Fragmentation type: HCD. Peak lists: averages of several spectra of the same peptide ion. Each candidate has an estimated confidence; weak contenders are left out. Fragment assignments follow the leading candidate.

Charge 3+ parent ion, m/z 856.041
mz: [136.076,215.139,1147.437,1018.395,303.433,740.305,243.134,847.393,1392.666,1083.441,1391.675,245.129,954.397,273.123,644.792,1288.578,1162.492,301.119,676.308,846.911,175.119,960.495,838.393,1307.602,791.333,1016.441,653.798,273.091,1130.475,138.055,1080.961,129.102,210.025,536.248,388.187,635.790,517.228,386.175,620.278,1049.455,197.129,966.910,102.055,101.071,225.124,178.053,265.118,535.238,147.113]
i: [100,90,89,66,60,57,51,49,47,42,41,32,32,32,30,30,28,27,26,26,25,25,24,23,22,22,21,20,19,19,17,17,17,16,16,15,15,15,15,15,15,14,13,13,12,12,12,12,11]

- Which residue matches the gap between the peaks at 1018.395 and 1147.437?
  For a gap of 129.042, the match is glutamate (E), with residue mass 129.043.

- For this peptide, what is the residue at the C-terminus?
  Arginine, symbol R.

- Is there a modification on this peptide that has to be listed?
  Yes, the peptide is modified: oxidation on M17.

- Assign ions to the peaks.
  102.055 a1; 136.076 immonium Y; 175.119 y1; 215.139 a2; 225.124 b2-H2O; 243.134 b2; 273.123 int(GNT); 388.187 b3-H2O; 517.228 b4-H2O; 535.238 b4; 536.248 y4; 644.792 b11-H2O(2+); 653.798 b11(2+); 676.308 y6-CH4SO; 740.305 y6; 791.333 y7-CH4SO; 847.393 b14-H2O(2+); 954.397 y8-CH4SO; 966.910 y16(2+); 1016.441 y17(2+); 1018.395 y8; 1080.961 y18(2+); 1083.441 y9-CH4SO; 1147.437 y9; 1162.492 y19(2+); 1288.578 b11-H2O

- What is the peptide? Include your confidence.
  ELYEVERDGNTIEYDGM(ox)TMER (fairly high); else ELYEVERDGNTIEYDGMTM(ox)ER (very low)
Positional isomers that this scan does not fully resolve.

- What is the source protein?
  Uncharacterized lipoprotein YedD (yedD, P31063), residues 95 to 115.

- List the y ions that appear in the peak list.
  y1, y4, y6, y8, y9, y16, y17, y18 and y19.

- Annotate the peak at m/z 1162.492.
  The signal at m/z 1162.492 is annotated y19(2+): the last 19 residues (YEVERDGNTIEYDGMTMER), charge 2+.

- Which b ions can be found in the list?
  b2, b4 and b11.